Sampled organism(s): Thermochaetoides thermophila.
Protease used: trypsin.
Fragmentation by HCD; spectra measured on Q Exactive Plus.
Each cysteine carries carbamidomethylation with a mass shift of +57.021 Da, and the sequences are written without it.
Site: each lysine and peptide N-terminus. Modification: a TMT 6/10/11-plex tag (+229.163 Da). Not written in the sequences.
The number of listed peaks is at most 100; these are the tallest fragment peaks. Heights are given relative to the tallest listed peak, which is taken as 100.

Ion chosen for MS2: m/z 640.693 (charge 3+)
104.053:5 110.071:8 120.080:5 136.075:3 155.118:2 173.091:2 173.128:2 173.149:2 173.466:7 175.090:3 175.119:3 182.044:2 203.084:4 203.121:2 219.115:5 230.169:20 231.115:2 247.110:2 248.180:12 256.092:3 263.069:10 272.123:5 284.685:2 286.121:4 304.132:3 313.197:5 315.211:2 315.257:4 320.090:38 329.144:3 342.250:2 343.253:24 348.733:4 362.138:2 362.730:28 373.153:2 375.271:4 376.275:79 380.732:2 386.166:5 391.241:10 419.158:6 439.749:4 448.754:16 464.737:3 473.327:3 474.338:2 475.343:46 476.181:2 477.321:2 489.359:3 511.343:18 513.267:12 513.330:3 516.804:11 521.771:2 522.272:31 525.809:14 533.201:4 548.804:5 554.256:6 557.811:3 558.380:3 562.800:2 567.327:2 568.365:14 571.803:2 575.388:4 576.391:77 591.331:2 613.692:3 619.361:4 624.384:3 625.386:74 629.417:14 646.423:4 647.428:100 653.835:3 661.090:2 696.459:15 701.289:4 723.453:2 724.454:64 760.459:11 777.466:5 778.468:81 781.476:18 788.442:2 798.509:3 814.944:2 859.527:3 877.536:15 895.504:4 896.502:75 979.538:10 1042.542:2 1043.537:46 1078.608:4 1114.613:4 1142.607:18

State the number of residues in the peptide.
Its length is 15 residues.

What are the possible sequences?
LPAGGVGDM[Oxidation]VMATVK
Confidence in the match: 99%

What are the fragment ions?
647.428 is y4+, 778.468 is y5+, 376.275 is y1+, 576.391 is y3+, 896.502 is b8+, 625.386 is b5+, 724.454 is b6+, 475.343 is y2+, 1043.537 is b9+, 320.090 is int. GDM[Oxidation], 343.253 is b1+, 230.169 is whole tag, 781.476 is b7+, 511.343 is b3+, 1142.607 is b10+, 877.536 is y6+, 696.459 is a6+, 568.365 is b4+, 629.417 is y4-H2O+, 760.459 is y5-H2O+, 263.069 is int. DM[Oxidation], 979.538 is b9-CH4SO+, 419.158 is int. VGDM[Oxidation], 104.053 is Imm-M, 219.115 is int. M[Oxidation]V-CO, 272.123 is int. VGD, 315.257 is a1+, 1114.613 is a10+, 1078.608 is b10-CH4SO+, 286.121 is int. MAT-H2O, 619.361 is p-CH4SO+++, 203.084 is int. MA, 329.144 is int. GVGD, 304.132 is int. MAT, 558.380 is y3-H2O+, 175.090 is int. MA-CO, 859.527 is y6-H2O+, 247.110 is int. M[Oxidation]V, 203.121 is int. VM-CO, 231.115 is int. VM, 380.732 is y5-H2O++, 315.211 is y4-H2O++, 173.091 is int. AT, 362.138 is int. DM[Oxidation]V